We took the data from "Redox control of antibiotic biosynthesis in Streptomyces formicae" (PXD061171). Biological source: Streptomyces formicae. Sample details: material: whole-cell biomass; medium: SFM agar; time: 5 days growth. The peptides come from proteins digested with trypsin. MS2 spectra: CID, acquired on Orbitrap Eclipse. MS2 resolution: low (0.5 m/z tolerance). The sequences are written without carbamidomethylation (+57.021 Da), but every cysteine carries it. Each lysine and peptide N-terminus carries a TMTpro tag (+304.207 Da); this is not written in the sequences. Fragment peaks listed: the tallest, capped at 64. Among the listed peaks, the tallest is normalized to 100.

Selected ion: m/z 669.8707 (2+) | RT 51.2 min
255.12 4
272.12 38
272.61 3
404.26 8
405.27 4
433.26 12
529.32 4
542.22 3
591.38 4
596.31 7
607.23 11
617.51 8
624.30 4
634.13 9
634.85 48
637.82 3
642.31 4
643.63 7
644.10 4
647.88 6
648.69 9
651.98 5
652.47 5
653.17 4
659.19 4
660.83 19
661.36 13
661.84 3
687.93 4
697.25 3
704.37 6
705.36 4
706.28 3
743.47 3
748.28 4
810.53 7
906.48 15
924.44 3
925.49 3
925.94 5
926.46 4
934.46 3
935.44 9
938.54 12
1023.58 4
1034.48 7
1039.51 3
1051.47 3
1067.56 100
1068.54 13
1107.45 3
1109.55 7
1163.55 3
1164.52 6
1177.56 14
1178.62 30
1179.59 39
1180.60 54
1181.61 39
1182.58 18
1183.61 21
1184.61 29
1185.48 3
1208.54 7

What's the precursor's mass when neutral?
1337.727 Da, which is the difference m/z − 1.00728 multiplied by 2.

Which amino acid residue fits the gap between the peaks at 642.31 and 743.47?
The gap is 101.16, which matches threonine (T), residue mass 101.05.

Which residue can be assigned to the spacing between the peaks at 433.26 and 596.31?
gap=163.05; residue=tyrosine (Y); residue mass=163.06

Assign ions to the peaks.
- y2, 272.12
- y4, 529.32
- y5, 642.31
- y6, 743.47
- y7, 906.48
- b1, 433.26
- b2, 596.31
- b3, 697.25
- b4, 810.53
- b5, 938.54
- b6, 1067.56
- b7, 1164.52
- y2-NH3, 255.12
- y5-H2O, 624.30
- a6, 1039.51
- precursor-H2O++, 660.83
- b6 13C, 1068.54

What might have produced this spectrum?
QYTLQEPR (0.99)

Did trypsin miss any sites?
None present.